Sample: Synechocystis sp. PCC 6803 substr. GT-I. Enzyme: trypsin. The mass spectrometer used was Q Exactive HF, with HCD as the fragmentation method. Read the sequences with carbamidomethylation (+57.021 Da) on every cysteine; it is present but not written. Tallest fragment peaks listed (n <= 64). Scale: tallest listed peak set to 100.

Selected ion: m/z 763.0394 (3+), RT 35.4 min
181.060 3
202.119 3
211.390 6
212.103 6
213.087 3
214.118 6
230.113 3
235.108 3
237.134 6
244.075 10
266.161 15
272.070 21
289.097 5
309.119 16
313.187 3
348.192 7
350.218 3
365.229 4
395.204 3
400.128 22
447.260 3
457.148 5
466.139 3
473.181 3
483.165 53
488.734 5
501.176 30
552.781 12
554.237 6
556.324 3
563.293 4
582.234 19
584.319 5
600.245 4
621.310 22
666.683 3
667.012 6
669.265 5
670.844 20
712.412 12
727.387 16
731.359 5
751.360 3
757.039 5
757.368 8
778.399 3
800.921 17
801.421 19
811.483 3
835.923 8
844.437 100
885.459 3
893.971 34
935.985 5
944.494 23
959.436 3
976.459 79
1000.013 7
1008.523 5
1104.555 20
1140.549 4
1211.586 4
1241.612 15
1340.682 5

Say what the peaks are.
internal QT-CO 202.119 | internal PN 212.103 | internal QT 230.113 | internal SF 235.108 | internal VH 237.134 | a2 244.075 | internal HK 266.161 | b2 272.070 | internal CQ 289.097 | internal SFI 348.192 | internal IVH 350.218 | internal VHK 365.229 | y3 395.204 | b3 400.128 | internal VSFI 447.260 | a4 473.181 | b4-H2O 483.165 | y8++ 488.734 | b4 501.176 | y9++ 552.781 | b5-H2O 582.234 | b5 600.245 | y10++ 621.310 | b6-H2O 669.265 | y11++ 670.844 | y12++ 727.387 | precursor-H2O+++ 757.039 | precursor-NH3+++ 757.368 | y13++ 800.921 | y13++ M+1 801.421 | y14-NH3++ 835.923 | y14++ 844.437 | y15-NH3++ 885.459 | y15++ 893.971 | y16-NH3++ 935.985 | y16++ 944.494 | y8-NH3 959.436 | y8 976.459 | y17-NH3++ 1000.013 | y17++ 1008.523 | y9 1104.555 | y10 1241.612 | y11 1340.682

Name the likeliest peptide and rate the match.
[-17.0265]-QCQTVSFIVHKPNQNQGRY (confident)

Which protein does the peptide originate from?
Ribulose bisphosphate carboxylase small subunit (cbbS, P54206), residues 95 to 113.

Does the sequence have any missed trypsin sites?
The missed-cleavage count is 1, with no cut after R18.